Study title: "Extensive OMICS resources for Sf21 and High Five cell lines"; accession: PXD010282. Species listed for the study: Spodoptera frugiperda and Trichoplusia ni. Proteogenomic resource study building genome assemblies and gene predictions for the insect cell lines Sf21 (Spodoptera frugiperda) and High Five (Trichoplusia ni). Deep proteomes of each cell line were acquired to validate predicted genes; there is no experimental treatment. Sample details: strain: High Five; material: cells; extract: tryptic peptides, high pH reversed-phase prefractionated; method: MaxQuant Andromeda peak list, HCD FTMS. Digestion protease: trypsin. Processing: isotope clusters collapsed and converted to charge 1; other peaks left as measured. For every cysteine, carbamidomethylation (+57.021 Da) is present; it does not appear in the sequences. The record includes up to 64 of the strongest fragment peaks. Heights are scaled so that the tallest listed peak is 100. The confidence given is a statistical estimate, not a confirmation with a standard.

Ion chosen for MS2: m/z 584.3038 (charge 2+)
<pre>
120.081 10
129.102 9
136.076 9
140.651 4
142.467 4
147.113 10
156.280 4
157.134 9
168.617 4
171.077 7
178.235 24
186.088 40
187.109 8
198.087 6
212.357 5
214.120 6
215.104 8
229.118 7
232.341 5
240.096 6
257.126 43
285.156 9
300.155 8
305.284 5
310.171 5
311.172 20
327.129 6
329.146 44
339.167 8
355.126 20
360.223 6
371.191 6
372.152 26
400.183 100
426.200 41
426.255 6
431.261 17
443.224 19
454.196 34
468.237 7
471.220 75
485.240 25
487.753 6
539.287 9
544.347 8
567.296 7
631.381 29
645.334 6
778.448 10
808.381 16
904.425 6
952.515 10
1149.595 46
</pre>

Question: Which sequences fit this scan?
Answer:
1. QSSSFSLANVK - 0.99

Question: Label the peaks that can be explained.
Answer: 631.381 is y6 | 372.152 is b4-H2O | 431.261 is y4 | 808.381 is b8 | 147.113 is y1 | 952.515 is y9 | 778.448 is y7 | 120.081 is imm(F) | 129.102 is y1-H2O | 544.347 is y5 | 198.087 is b2-H2O | 360.223 is y3 | 904.425 is b9-H2O